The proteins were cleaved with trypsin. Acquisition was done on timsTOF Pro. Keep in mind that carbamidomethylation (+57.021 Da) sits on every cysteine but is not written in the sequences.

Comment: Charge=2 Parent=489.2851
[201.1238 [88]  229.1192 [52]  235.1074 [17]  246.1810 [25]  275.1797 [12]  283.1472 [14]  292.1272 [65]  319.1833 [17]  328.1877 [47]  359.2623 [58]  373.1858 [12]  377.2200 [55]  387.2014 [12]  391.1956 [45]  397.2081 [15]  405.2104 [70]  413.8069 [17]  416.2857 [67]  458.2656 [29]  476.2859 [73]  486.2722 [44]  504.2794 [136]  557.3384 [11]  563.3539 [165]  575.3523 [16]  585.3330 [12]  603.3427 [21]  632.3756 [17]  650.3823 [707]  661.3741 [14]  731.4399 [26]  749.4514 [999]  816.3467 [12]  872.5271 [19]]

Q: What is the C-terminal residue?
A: Residue: lysine (K).

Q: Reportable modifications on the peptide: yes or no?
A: No.

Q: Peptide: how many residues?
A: Residues: 9.

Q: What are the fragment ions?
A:
246.1810 y2
359.2623 y3
416.2857 y4
563.3539 y5
650.3823 y6
749.4514 y7
229.1192 b2
328.1877 b3
632.3756 y6-H2O
731.4399 y7-H2O
397.2081 b4-H2O
201.1238 a2
235.1074 internal-SF
292.1272 internal-SFG
391.1956 internal-VSFG
405.2104 internal-SFGL

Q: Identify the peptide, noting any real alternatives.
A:
1) DIVSFGLVK, near certain

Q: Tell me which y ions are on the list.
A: y2, y3, y4, y5, y6 and y7.